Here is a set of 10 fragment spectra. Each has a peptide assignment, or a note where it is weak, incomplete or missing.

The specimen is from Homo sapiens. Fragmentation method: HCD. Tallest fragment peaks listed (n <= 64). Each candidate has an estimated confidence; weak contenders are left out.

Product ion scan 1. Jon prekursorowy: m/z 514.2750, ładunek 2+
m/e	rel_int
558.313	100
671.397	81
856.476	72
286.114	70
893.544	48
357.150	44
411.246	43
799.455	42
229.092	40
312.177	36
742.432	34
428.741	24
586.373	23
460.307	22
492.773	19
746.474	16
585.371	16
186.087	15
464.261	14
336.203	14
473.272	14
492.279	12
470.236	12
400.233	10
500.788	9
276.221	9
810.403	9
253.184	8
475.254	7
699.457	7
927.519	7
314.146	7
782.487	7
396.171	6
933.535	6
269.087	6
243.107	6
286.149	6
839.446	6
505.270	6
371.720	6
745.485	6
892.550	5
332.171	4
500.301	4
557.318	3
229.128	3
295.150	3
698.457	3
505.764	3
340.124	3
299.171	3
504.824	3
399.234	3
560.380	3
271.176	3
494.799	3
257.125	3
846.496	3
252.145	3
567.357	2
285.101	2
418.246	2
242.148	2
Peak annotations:
AGG internal: 186.087
b3+: 229.092
GAL internal: 242.148
AGGA internal: 257.125
b4+: 286.114
y2-NH3+: 295.150
GGAL internal: 299.171
y2+: 312.177
y5++: 336.203
b5+: 357.150
y6++: 371.720
y7++: 400.233
y3+: 411.246
y8++: 428.741
y9++: 464.261
b6+: 470.236
parent-H2O++: 505.270
parent-NH3++: 505.764
y4+: 558.313
y5+: 671.397
y6+: 742.432
y7+: 799.455
y8-NH3+: 839.446
y8+: 856.476
y9+: 927.519
Peptide candidates: {"(carb)-GAGGALFVHR": "very high, 99%"}

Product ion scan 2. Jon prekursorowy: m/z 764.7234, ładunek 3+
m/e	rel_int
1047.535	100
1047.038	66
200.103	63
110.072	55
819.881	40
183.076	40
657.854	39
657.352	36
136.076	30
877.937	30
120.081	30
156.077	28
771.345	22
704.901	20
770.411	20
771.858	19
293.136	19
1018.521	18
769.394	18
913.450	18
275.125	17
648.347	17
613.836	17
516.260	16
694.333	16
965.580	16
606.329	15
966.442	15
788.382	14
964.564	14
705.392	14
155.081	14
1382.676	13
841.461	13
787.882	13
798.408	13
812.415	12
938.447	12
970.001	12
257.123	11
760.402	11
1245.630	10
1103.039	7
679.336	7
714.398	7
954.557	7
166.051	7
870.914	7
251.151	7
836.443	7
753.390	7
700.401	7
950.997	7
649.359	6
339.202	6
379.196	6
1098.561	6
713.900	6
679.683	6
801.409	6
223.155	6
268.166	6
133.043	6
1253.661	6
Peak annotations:
imm(H): 110.072
imm(F): 120.081
imm(Y): 136.076
GP internal: 155.081
y1+: 156.077
b2-NH3+: 183.076
b2+: 200.103
LH-CO internal: 223.155
LH internal: 251.151
b3+: 257.123
GPL internal: 268.166
y2-H2O+: 275.125
y2+: 293.136
GPLA internal: 339.202
y5+: 606.329
b14-H2O++: 753.390
y6+: 769.394
y13++: 812.415
y14++: 877.937
y15++: 913.450
y16++: 970.001
y17++: 1018.521
y18++: 1047.038
b10+: 1047.535
y9+: 1098.561
y10+: 1245.630
y11+: 1382.676
Peptide candidates: {"AQGPLAMLQHFDTIYSILHH": "very high, 99%"}

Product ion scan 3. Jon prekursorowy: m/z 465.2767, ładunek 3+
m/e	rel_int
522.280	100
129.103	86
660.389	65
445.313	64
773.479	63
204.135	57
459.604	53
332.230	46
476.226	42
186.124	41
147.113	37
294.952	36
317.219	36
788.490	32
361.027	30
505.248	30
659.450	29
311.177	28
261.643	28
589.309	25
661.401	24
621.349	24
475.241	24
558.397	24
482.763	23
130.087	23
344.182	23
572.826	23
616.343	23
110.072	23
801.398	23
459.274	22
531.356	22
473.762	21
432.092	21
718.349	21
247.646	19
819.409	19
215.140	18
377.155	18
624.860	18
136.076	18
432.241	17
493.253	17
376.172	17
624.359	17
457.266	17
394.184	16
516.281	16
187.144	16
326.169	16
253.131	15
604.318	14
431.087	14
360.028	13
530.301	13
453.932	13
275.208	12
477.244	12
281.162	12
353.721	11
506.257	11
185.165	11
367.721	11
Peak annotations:
imm(H): 110.072
y1-H2O+: 129.103
y1-NH3+: 130.087
y1+: 147.113
y2-H2O+: 186.124
TL-CO internal: 187.144
y2+: 204.135
TL internal: 215.140
b4-NH3++: 253.131
b4++: 261.643
b5++: 311.177
y3+: 317.219
IET-H2O internal: 326.169
IET internal: 344.182
b6++: 367.721
QQH internal: 394.184
b7++: 432.241
IETL internal: 457.266
parent-H2O+++: 459.274
parent-NH3+++: 459.604
b8-H2O++: 473.762
b8++: 482.763
QQHV internal: 493.253
b4-NH3+: 505.248
b4+: 522.280
b9-H2O++: 530.301
y5+: 531.356
b5-NH3+: 604.318
b5+: 621.349
b11++: 624.359
b11++ isotope: 624.860
y6+: 660.389
y7+: 773.479
Peptide candidates: {"KQQHVIETLIGK": "low, 55%", "QQHVIETLIGKK": "low, 45%"}
Another sequence also explains some of the peaks.

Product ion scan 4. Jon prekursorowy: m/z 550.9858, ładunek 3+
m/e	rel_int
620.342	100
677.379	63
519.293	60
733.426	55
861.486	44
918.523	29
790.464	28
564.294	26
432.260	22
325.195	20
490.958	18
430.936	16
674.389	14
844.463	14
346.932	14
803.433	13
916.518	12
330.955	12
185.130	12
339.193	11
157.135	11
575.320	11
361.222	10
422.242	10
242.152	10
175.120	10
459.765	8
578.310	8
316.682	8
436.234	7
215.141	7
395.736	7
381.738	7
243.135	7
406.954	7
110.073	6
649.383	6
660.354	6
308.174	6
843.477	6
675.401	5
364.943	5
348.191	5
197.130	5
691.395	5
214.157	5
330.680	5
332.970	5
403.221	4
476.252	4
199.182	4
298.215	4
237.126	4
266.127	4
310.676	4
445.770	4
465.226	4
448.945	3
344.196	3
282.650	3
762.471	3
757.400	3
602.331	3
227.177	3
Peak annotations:
imm(H): 110.073
y1+: 175.120
IT-H2O internal: 197.130
LI-CO internal: 199.182
QL-CO internal: 214.157
IT internal: 215.141
LI internal: 227.177
QL internal: 242.152
HQ internal: 266.127
b5++: 282.650
b3+: 308.174
y6++: 310.676
b6-NH3++: 330.680
b6++: 339.193
y3-NH3+: 344.196
y3+: 361.222
b7++: 395.736
y8-H2O++: 422.242
y4+: 432.260
b4+: 436.234
b8++: 459.765
AHQQ internal: 465.226
y5+: 519.293
b5+: 564.294
y6-H2O+: 602.331
y6+: 620.342
a6+: 649.383
b6-NH3+: 660.354
b6+: 677.379
y7+: 733.426
a7+: 762.471
b7+: 790.464
y8-H2O+: 843.477
y8-NH3+: 844.463
y8+: 861.486
b8+: 918.523
Peptide candidates: {"VAHQQLIQITSASVR": "very high, 99%"}

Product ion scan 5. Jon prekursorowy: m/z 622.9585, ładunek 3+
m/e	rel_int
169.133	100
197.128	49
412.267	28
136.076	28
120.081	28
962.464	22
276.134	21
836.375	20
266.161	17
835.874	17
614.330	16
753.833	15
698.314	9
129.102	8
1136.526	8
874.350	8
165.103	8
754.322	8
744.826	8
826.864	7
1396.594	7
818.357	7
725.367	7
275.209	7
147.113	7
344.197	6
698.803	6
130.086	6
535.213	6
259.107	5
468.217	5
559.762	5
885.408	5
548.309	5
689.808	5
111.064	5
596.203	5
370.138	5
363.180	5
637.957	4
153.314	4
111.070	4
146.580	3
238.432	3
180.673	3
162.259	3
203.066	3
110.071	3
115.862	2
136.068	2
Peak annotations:
imm(H): 110.071
imm(F): 120.081
y1-H2O+: 129.102
y1-NH3+: 130.086
imm(Y): 136.076
y1+: 147.113
a2+: 169.133
b2+: 197.128
SD internal: 203.066
HK internal: 266.161
y2+: 275.209
FQ internal: 276.134
b3+: 344.197
y6-NH3++: 363.180
y3+: 412.267
SDHK internal: 468.217
y10-H2O++: 559.762
y5+: 614.330
y13-NH3++: 689.808
y13++: 698.314
y6-NH3+: 725.367
y14-NH3++: 753.833
b8+: 818.357
y15-H2O++: 826.864
y15++: 835.874
y15++ isotope: 836.375
y16++: 885.408
y8+: 962.464
y10+: 1136.526
Peptide candidates: {"PVFQGSDSSGYQSDHKK": "very high, 99%"}

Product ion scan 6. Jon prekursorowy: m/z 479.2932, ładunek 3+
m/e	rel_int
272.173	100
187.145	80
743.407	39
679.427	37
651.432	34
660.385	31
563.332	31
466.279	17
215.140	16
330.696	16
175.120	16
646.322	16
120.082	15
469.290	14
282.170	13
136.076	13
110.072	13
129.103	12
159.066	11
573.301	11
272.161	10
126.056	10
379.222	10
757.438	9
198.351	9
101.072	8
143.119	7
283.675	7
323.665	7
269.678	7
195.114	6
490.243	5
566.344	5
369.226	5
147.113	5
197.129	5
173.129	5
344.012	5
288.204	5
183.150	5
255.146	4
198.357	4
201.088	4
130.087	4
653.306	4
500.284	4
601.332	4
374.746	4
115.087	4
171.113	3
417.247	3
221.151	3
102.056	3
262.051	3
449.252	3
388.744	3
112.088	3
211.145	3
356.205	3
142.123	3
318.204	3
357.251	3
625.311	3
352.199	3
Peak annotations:
a1+: 102.056
imm(R-NH3): 112.088
y1+: 175.120
LP-CO internal: 183.150
PP internal: 195.114
LP internal: 211.145
a2+: 215.140
y2-NH3+: 255.146
y2+: 272.173
y5++: 282.170
y6++: 330.696
y3-NH3+: 352.199
y3+: 369.226
y7++: 379.222
y4-NH3+: 449.252
y4+: 466.279
y5+: 563.332
y6+: 660.385
y7+: 757.438
Peptide candidates: {"(ac)-SLLLLPPPPPPPR": "high, 90%"}

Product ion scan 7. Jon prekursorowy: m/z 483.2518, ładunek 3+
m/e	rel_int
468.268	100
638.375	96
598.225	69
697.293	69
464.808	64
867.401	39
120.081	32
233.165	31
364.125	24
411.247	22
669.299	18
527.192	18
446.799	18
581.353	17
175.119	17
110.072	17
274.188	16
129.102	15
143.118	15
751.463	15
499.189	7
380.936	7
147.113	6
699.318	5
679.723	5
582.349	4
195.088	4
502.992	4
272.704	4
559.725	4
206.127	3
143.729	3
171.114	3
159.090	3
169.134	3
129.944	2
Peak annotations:
imm(H): 110.072
AV-CO internal: 143.118
AV internal: 171.114
y1+: 175.119
GH internal: 195.088
y3++: 206.127
y2+: 274.188
b3+: 364.125
y3+: 411.247
y4+: 468.268
b4+: 527.192
y5+: 581.353
b5+: 598.225
y6+: 638.375
a6+: 669.299
b6+: 697.293
y7+: 751.463
b8+: 867.401
Peptide candidates: {"(pyro)-QDHYAVLGLGHVR": "very high, 99%"}

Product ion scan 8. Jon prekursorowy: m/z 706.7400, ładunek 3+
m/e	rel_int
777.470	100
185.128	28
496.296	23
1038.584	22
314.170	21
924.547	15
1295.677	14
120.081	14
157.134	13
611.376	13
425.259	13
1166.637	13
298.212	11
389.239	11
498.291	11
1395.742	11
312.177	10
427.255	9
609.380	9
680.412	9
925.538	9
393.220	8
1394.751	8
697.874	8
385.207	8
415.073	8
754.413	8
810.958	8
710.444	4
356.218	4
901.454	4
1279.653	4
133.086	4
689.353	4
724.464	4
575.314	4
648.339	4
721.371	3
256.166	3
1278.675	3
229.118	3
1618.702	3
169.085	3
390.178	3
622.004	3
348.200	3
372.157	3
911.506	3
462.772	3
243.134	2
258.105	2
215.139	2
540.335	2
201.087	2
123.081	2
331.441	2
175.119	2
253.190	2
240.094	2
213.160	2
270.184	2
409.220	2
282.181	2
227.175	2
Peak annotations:
imm(F): 120.081
a2+: 157.134
y1+: 175.119
b2+: 185.128
AQ(deam) internal: 201.087
LV internal: 213.160
Q(deam)L-CO internal: 215.139
LL internal: 227.175
VE internal: 229.118
Q(deam)L internal: 243.134
ALA internal: 256.166
EQ internal: 258.105
PAI internal: 282.181
b3+: 298.212
y2+: 312.177
LAQ(deam) internal: 314.170
Q(deam)LL internal: 356.218
ALAQ(deam) internal: 385.207
y7++: 389.239
QNF internal: 390.178
y3+: 425.259
LAQ(deam)L internal: 427.255
y8++: 462.772
y4+: 496.296
b5+: 498.291
y10-NH3++: 575.314
y5+: 609.380
b6+: 611.376
y11++: 648.339
y6+: 680.412
y12++: 697.874
b7+: 724.464
y13++: 754.413
y7+: 777.470
y14++: 810.958
y8+: 924.547
y9+: 1038.584
y10+: 1166.637
y11-NH3+: 1278.675
y11+: 1295.677
y12+: 1394.751
Peptide candidates: {"IALAQ(deam)LLVEQNFPAIAIHR": "very high, 99%"}

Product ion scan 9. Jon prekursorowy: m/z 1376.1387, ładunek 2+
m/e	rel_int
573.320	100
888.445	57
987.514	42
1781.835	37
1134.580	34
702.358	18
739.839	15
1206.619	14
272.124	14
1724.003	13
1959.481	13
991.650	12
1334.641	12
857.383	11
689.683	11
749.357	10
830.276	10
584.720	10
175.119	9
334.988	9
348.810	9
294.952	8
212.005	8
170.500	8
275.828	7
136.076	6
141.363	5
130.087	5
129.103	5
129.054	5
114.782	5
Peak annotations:
a2+: 129.103
y1+: 175.119
b3+: 272.124
y5+: 573.320
y6+: 702.358
y7+: 888.445
y8+: 987.514
y9+: 1134.580
y11+: 1334.641
y15+: 1781.835
Peptide candidates: {"GVDINNEDIADNFEAFVWEPAMVR": "high, 90%"}

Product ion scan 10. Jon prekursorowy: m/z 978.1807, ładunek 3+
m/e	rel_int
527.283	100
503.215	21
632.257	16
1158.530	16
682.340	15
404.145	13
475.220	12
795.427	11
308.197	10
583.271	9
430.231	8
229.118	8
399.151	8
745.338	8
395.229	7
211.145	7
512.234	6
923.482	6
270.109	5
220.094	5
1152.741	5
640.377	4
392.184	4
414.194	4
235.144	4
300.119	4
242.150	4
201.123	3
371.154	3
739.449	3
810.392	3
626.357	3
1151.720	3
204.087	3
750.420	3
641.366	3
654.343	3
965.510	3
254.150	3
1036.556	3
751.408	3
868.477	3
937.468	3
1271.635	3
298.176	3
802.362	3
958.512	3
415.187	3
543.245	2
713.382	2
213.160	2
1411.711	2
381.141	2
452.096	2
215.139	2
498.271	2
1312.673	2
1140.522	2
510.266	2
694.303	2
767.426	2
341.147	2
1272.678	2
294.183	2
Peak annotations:
IS internal: 201.123
IP internal: 211.145
LV internal: 213.160
y3+: 220.094
VE internal: 229.118
QL internal: 242.150
PGD internal: 270.109
PIS internal: 298.176
IPP internal: 308.197
EYV internal: 392.184
PPIS internal: 395.229
PGDE internal: 399.151
b3+: 404.145
y5+: 430.231
a4+: 475.220
b4+: 503.215
PGDEI internal: 512.234
y6+: 527.283
PGDEIA internal: 583.271
b5+: 632.257
y7+: 640.377
b6+: 745.338
b7+: 802.362
b10-H2O+: 1140.522
b10+: 1158.530
b11+: 1271.635
Peptide candidates: {"(pyro)-QEYVELGDQLLVLQPGDEIAVIPPISGG": "high, 90%"}